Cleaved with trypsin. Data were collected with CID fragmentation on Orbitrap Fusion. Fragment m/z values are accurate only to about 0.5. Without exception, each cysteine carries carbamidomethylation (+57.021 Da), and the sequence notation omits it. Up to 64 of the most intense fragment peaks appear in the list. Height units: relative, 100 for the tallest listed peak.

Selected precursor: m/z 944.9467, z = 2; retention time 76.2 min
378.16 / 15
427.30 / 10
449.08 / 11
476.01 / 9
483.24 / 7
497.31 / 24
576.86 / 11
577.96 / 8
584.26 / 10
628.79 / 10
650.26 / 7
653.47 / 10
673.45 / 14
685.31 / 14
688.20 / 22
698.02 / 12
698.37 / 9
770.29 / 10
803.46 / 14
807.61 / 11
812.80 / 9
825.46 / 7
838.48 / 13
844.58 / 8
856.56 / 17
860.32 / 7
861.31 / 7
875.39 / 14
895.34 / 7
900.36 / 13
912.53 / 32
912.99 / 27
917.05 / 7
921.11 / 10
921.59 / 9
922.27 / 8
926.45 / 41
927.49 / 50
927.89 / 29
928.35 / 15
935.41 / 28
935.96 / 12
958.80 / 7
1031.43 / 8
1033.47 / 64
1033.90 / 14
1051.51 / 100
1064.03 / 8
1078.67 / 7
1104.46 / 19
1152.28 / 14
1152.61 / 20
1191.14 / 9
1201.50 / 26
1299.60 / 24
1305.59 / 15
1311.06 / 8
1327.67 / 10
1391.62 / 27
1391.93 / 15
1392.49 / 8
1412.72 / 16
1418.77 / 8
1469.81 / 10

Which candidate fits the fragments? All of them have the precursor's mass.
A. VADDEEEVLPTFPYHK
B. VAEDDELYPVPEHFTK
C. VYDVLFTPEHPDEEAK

Choice C (VYDVLFTPEHPDEEAK). Matches among the b and y ions: 2 for A, 3 for B and 15 for C.

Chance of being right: 99%
Labelled peaks: 1051.51 [y(9)+] | 935.41 [b(8)+] | 1201.50 [b(10)+] | 1299.60 [y(11)+] | 688.20 [y(6)+] | 1152.61 [y(10)+] | 1412.72 [y(12)+] | 378.16 [b(3)+] | 838.48 [b(7)+] | 935.96 [parent-H2O++] | 449.08 [a(4)+] | 576.86 [y(10)++] | 476.01 [y(4)+] | 895.34 [y(15)++] | 825.46 [y(7)+] | 650.26 [y(11)++]